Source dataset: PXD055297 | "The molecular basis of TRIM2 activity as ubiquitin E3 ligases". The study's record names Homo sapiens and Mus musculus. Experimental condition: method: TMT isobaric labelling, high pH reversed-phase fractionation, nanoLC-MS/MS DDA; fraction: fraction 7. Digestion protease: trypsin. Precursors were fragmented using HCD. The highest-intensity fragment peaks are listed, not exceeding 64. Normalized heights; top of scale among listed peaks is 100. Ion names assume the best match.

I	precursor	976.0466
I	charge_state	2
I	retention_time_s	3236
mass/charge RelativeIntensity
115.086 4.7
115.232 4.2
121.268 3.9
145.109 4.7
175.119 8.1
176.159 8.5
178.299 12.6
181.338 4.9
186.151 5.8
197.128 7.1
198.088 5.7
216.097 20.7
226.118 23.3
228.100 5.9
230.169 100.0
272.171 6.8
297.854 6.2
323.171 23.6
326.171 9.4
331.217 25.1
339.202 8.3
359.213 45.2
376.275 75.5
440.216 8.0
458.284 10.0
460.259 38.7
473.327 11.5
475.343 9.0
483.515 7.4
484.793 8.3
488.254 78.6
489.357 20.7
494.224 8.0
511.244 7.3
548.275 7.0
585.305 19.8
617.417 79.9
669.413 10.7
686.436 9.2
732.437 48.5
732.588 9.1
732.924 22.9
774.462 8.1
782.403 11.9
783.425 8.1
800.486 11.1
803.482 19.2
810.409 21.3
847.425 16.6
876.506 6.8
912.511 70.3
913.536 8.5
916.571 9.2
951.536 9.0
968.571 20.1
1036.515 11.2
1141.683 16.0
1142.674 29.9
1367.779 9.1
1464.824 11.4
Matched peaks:
376.28 → y1 +K(tmt)
489.36 → y2 +L
617.42 → y4 +GA
732.44 → y5 +N(deam)
803.48 → y6 +A
916.57 → y7 +L
1141.68 → y9 +PQ
359.21 → b1 +(tmt)-E
488.25 → b2 +E
585.31 → b3 +P
810.41 → b5 +PQ
331.22 → a1
460.26 → a2
226.12 → internal-PQ
323.17 → internal-PPQ
339.20 → internal-PQL
230.17 → intact tag
Best hit: (tmt)-EEPPQPQLAN(deam)GALK(tmt)
Estimated probability: 0.99
Mods: a TMT 6/10/11-plex tag on the N-terminus, deamidation on N10 and a TMT 6/10/11-plex tag on K14
Precursor error: -2.1 ppm
Share of listed intensity explained: 58%
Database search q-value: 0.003
Residues whose order the peaks leave open: P4-Q5, P6-Q7, G11-A12